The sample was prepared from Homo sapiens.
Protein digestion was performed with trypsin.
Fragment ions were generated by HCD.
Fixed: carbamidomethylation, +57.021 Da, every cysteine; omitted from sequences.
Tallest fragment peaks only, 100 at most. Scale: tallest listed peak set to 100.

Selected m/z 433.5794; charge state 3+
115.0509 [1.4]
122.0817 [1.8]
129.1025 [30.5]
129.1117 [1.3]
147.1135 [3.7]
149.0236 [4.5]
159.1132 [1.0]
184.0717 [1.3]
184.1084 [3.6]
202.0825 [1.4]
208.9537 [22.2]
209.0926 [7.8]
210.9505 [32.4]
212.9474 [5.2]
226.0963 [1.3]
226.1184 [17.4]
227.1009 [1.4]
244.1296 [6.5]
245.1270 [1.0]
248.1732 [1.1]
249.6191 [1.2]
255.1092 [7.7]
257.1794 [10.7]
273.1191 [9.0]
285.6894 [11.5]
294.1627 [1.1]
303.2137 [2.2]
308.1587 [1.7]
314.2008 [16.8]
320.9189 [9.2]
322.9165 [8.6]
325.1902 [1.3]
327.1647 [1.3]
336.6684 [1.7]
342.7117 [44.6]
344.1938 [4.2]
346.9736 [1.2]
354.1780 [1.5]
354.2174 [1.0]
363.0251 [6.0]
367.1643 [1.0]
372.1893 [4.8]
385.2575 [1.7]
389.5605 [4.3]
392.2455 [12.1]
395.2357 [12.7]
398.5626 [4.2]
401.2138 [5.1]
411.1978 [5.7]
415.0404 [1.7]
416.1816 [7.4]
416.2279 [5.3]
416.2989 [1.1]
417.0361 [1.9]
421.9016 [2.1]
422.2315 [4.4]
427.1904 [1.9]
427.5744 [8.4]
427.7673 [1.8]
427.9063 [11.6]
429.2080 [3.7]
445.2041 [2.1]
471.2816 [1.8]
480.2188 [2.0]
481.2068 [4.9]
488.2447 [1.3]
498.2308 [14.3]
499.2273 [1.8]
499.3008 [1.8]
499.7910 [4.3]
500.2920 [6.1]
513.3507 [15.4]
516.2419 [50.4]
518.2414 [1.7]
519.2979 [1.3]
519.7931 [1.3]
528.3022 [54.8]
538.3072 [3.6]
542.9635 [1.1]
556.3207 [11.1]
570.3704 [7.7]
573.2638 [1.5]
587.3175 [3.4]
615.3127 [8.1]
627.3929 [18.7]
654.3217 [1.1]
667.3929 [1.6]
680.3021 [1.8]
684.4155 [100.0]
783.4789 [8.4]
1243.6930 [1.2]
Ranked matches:
#1 DKGGSAVGGGPLRK 0.99
Calculated monoisotopic mass: 1297.7102 Da; Precursor error: +4.7 ppm; Explained intensity: 70%; Bonds covered: 13 of 13; Protein's organism: Homo sapiens; Neutral mass: 1297.716 Da; Order not fixed by the main ion series: none
Identified fragments: y7 at 684.42, y12(2+) at 528.30, b6 at 516.24, y7(2+) at 342.71, y1-H2O at 129.10, y6 at 627.39, b2-H2O at 226.12, y6(2+) at 314.20, y4 at 513.35, b6-H2O at 498.23, y13(3+) at 395.24, y8(2+) at 392.25, parent-NH3(3+) at 427.91, y5(2+) at 285.69, y4(2+) at 257.18, int(GGSA) at 273.12, parent-H2O(3+) at 427.57, y8 at 783.48, b7 at 615.31, y5 at 570.37, b2 at 244.13, y11(2+) at 499.79, y1 at 147.11, a7 at 587.32, y2 at 303.21, b5 at 445.20, b5-H2O at 427.19, y9(2+) at 427.77, y10(2+) at 471.28, b8(2+) at 336.67, b7(2+) at 308.16, y7-NH3 at 667.39, int(GGS) at 202.08, int(GG) at 115.05, b2-NH3 at 227.10, y12-NH3(2+) at 519.79, a6 at 488.24, y12-H2O(2+) at 519.30, int(GGS-H2O) at 184.07, b6-H2O(2+) at 249.62, y3 at 416.30, b8-H2O at 654.32